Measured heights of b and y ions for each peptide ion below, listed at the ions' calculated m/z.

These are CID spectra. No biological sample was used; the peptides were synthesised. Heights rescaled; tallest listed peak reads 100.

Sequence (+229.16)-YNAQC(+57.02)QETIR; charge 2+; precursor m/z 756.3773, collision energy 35
288.203 ... 2 (y2)
389.251 ... 14 (y3)
393.234 ... 14 (b1)
403.695 ... 100 (y6 2+)
507.276 ... 19 (b2)
518.293 ... 3 (y4)
578.314 ... 14 (b3)
646.352 ... 7 (y5)
706.372 ... 29 (b4)
806.383 ... 10 (y6)
866.403 ... 13 (b5)
934.441 ... 11 (y7)
994.461 ... 10 (b6)
1005.478 ... 16 (y8)
1119.521 ... 31 (y9)
1123.504 ... 24 (b7)
1224.552 ... 12 (b8)
1337.636 ... 12 (b9)

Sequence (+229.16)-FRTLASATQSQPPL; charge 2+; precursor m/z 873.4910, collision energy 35
326.207 ... 39 (y3)
533.340 ... 2 (b2)
539.316 ... 2 (b8 2+)
541.298 ... 1 (y5)
603.346 ... 7 (b9 2+)
634.387 ... 1 (b3)
646.862 ... 7 (b10 2+)
669.357 ... 1 (y6)
685.375 ... 33 (y13 2+)
710.891 ... 82 (b11 2+)
747.471 ... 5 (b4)
759.417 ... 24 (b12 2+)
770.404 ... 5 (y7)
807.944 ... 11 (b13 2+)
818.509 ... 8 (b5)
841.441 ... 17 (y8)
905.541 ... 2 (b6)
976.578 ... 9 (b7)
999.511 ... 1 (y10)
1077.625 ... 5 (b8)
1205.684 ... 8 (b9)
1292.716 ... 8 (b10)
1369.743 ... 1 (y13)
1420.775 ... 100 (b11)

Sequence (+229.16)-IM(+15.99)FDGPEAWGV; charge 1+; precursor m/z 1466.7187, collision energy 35
490.290 ... 3 (b2)
637.358 ... 4 (b3)
658.320 ... 3 (y6)
715.341 ... 1 (y7)
752.385 ... 100 (b4)
809.406 ... 9 (b5)
906.459 ... 3 (b6)
1035.502 ... 36 (b7)
1106.539 ... 63 (b8)
1124.472 ... 7 (y10)
1292.618 ... 93 (b9)
1349.640 ... 40 (b10)

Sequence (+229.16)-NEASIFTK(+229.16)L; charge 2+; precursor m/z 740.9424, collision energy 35
344.213 ... 13 (b1)
469.300 ... 4 (y6 2+)
473.256 ... 30 (b2)
489.360 ... 17 (y2)
544.293 ... 20 (b3)
590.407 ... 19 (y3)
631.325 ... 33 (b4)
675.395 ... 100 (b8 2+)
737.476 ... 1 (y4)
744.409 ... 7 (b5)
850.560 ... 13 (y5)
891.477 ... 16 (b6)
937.592 ... 26 (y6)
992.525 ... 8 (b7)
1008.629 ... 33 (y7)
1137.672 ... 10 (y8)

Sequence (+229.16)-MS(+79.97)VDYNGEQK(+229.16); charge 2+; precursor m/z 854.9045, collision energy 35
361.211 ... 11 (b1)
376.276 ... 21 (y1)
504.334 ... 26 (y2)
528.209 ... 8 (b2)
627.277 ... 5 (b3)
633.377 ... 6 (y3)
674.803 ... 1 (y9 2+)
690.398 ... 22 (y4)
742.304 ... 51 (b4)
804.441 ... 27 (y5)
905.368 ... 11 (b5)
967.505 ... 100 (y6)
1019.411 ... 9 (b6)
1076.432 ... 3 (b7)
1082.532 ... 41 (y7)
1181.600 ... 32 (y8)
1205.475 ... 11 (b8)
1333.533 ... 11 (b9)
1348.598 ... 4 (y9)

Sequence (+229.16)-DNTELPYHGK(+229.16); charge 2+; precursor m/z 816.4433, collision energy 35
345.197 ... 13 (b1)
376.276 ... 12 (y1)
415.740 ... 3 (y5 2+)
433.297 ... 41 (y2)
459.240 ... 7 (b2)
472.282 ... 2 (y6 2+)
536.803 ... 12 (y7 2+)
560.288 ... 9 (b3)
570.356 ... 31 (y3)
587.327 ... 1 (y8 2+)
600.298 ... 1 (b8 2+)
628.809 ... 2 (b9 2+)
644.348 ... 9 (y9 2+)
689.330 ... 75 (b4)
733.419 ... 11 (y4)
802.414 ... 79 (b5)
830.472 ... 100 (y5)
899.467 ... 7 (b6)
943.556 ... 33 (y6)
1062.531 ... 17 (b7)
1072.599 ... 8 (y7)
1173.646 ... 8 (y8)
1199.589 ... 21 (b8)
1256.611 ... 5 (b9)
1287.689 ... 11 (y9)

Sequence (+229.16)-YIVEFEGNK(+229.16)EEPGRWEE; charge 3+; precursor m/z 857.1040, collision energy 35
393.234 ... 14 (b1)
506.318 ... 15 (b2)
605.386 ... 11 (b3)
619.283 ... 2 (y4)
676.305 ... 3 (y5)
694.854 ... 6 (y9 2+)
734.429 ... 27 (b4)
751.875 ... 4 (y10 2+)
769.935 ... 10 (b9 2+)
773.358 ... 69 (y6)
780.386 ... 48 (y11 2+)
834.456 ... 39 (b10 2+)
844.908 ... 4 (y12 2+)
881.497 ... 9 (b5)
898.977 ... 100 (b11 2+)
902.400 ... 12 (y7)
918.442 ... 32 (y13 2+)
947.504 ... 2 (b12 2+)
976.014 ... 6 (b13 2+)
982.963 ... 9 (y14 2+)
1010.540 ... 21 (b6)
1031.443 ... 6 (y8)
1032.497 ... 23 (y15 2+)
1054.065 ... 3 (b14 2+)
1067.561 ... 2 (b7)
1089.039 ... 28 (y16 2+)
1147.104 ... 1 (b15 2+)
1181.604 ... 3 (b8)
1211.626 ... 1 (b16 2+)
1559.765 ... 3 (y11)

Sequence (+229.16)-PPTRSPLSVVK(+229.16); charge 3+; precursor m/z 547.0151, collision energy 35
327.223 ... 5 (b1)
341.216 ... 32 (b4 2+)
376.276 ... 76 (y1)
384.732 ... 22 (b5 2+)
424.276 ... 14 (b2)
433.258 ... 8 (b6 2+)
436.294 ... 3 (y6 2+)
475.344 ... 100 (y2)
479.810 ... 5 (y7 2+)
489.800 ... 38 (b7 2+)
525.323 ... 62 (b3)
533.316 ... 54 (b8 2+)
557.861 ... 5 (y8 2+)
574.413 ... 32 (y3)
582.851 ... 30 (b9 2+)
608.385 ... 3 (y9 2+)
632.385 ... 27 (b10 2+)
656.911 ... 62 (y10 2+)
661.445 ... 65 (y4)
681.424 ... 5 (b4)
774.529 ... 8 (y5)
871.581 ... 32 (y6)
958.613 ... 16 (y7)
978.593 ... 3 (b7)
1065.625 ... 3 (b8)
1164.694 ... 3 (b9)
1263.762 ... 3 (b10)

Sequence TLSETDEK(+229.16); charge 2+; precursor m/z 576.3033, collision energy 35
215.139 ... 22 (b2)
302.171 ... 8 (b3)
361.200 ... 11 (y4 2+)
376.276 ... 57 (y1)
425.721 ... 2 (y5 2+)
431.214 ... 10 (b4)
469.237 ... 89 (y6 2+)
505.318 ... 50 (y2)
525.779 ... 8 (y7 2+)
532.261 ... 13 (b5)
620.345 ... 73 (y3)
647.288 ... 18 (b6)
721.393 ... 91 (y4)
776.331 ... 10 (b7)
850.436 ... 27 (y5)
937.468 ... 100 (y6)

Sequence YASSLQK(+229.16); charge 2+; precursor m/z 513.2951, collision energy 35
235.108 ... 19 (b2)
322.140 ... 16 (b3)
352.729 ... 3 (y4 2+)
376.276 ... 100 (y1)
396.245 ... 61 (y5 2+)
409.172 ... 5 (b4)
431.763 ... 7 (y6 2+)
522.256 ... 24 (b5)
617.418 ... 36 (y3)
650.314 ... 26 (b6)
704.450 ... 28 (y4)
791.482 ... 37 (y5)

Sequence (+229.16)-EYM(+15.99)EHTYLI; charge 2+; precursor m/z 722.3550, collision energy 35
468.210 ... 7 (b5 2+)
509.297 ... 14 (y4)
518.734 ... 21 (b6 2+)
600.266 ... 51 (b7 2+)
646.356 ... 2 (y5)
656.808 ... 100 (b8 2+)
669.312 ... 1 (b3)
798.354 ... 3 (b4)
935.413 ... 6 (b5)
1036.461 ... 3 (b6)

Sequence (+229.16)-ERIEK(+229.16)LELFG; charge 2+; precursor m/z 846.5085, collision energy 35
359.213 ... 2 (b1)
515.314 ... 4 (b2)
557.853 ... 10 (b5 2+)
614.395 ... 12 (b6 2+)
628.398 ... 2 (b3)
667.406 ... 18 (y9 2+)
678.916 ... 100 (b7 2+)
735.458 ... 64 (b8 2+)
757.441 ... 15 (b4)
808.992 ... 55 (b9 2+)
935.576 ... 11 (y6)
1064.619 ... 2 (y7)
1177.703 ... 4 (y8)
1356.825 ... 2 (b7)